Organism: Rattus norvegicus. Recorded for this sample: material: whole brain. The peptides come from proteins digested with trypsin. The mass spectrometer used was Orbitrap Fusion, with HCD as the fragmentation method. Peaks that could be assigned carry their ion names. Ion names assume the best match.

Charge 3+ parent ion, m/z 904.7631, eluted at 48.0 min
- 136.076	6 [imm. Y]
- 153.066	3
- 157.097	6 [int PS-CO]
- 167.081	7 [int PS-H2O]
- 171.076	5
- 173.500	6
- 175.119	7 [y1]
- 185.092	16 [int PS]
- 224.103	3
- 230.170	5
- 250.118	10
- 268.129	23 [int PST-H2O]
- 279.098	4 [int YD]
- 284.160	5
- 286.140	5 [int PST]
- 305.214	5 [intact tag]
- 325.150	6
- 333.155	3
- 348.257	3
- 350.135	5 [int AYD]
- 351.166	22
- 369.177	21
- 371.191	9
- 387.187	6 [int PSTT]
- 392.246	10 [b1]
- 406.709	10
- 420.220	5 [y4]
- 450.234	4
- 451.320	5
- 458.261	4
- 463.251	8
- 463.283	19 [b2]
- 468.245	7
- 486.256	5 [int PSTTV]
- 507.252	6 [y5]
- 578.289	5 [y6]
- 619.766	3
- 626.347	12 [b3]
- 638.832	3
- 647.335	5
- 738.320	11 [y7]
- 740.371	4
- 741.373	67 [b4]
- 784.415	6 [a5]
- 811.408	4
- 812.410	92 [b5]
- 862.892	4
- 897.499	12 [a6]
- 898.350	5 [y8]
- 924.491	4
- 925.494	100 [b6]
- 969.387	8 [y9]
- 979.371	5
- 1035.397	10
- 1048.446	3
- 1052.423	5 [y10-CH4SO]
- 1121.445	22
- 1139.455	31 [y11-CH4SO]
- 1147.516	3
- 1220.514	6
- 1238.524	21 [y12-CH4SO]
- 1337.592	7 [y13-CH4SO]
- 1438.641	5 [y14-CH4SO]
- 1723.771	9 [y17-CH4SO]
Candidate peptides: {"[TMTpro]-SAYDALPSTTVVSM[Oxidation]AC[Carbamidomethyl]C[Carbamidomethyl]ASGSTR": 0.90}
Formula: C104[13C]7H183N29[15N]2O41S3; Calculated monoisotopic mass: 2711.2525 Da; Explained intensity: 71%; Bonds covered: 13 of 22; Protein match: Glycogen debranching enzyme (Agl, A6HVA9)